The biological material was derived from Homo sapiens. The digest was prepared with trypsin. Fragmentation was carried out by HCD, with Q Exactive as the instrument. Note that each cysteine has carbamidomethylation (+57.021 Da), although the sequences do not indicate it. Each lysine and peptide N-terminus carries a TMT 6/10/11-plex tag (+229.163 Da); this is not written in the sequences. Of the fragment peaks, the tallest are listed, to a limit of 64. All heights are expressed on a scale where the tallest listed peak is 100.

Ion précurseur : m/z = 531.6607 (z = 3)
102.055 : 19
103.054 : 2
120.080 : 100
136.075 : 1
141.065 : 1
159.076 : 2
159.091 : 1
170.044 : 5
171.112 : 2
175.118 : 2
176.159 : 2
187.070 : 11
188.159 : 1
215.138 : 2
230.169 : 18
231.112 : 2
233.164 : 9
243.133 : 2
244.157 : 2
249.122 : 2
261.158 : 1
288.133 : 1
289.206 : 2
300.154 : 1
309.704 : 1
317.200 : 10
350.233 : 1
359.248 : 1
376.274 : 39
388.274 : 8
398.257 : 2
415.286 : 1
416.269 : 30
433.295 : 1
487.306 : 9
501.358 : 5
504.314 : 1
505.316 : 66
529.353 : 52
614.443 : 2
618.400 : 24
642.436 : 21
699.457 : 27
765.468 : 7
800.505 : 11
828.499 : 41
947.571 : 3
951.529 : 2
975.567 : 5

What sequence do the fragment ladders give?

Taking the precursor at m/z 531.6607 with its charge of 3+, we get a neutral mass of 1591.960 Da.

y ions read from the C-terminal end; the starting point is water plus a proton (19.018):
y1 376.274: +357.256 = K(+229.16)
y2 505.316: +129.042 = E
y3 618.400: +113.084 = L/I
y4 765.468: +147.068 = F
y ion 951.529: +186.061 = a gap that may be W, or A + D, or E + G (this step gives no order)
Whole peptide (MH+) minus the last y ion: 641.44 = an unresolved gap

With a proton (1.007) as the starting point, the b ladder from the N-terminus reads:
b1 317.200: +316.193 = S with the terminal +229.16
b2 416.269: +99.069 = V
b3 529.353: +113.084 = L/I
b4 642.436: +113.083 = L/I
b5 699.457: +57.021 = G
b6 828.499: +129.042 = E
b7 975.567: +147.068 = F
Remainder from the last b ion to MH+ minus water: 599.39 = an unresolved gap

The peptide comes out as SVLIGEFLEK, calculated mass 1591.959 Da. Note that the steps do not separate L from I.

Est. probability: 99%
Peak annotations: 376.274 (y1 +K), 505.316 (y2 +E), 618.400 (y3 +L), 309.704 (y3++), 765.468 (y4 +F), 951.529 (y6 +GE), 317.200 (b1 +S), 416.269 (b2 +V), 529.353 (b3 +L), 642.436 (b4 +I), 699.457 (b5 +G), 828.499 (b6 +E), 975.567 (b7 +F), 359.248 (y1-NH3), 487.306 (y2-H2O), 244.157 (y2-H2O++), 398.257 (b2-H2O), 289.206 (a1), 388.274 (a2), 501.358 (a3), 614.443 (a4), 800.505 (a6), 947.571 (a7), 159.076 (int GE-CO), 171.112 (int IG), 187.070 (int GE), 215.138 (int LE-CO), 233.164 (int FL-CO), 243.133 (int LE), 261.158 (int FL), 300.154 (int IGE), 102.055 (imm E), 120.080 (imm F), 230.169 (whole tag)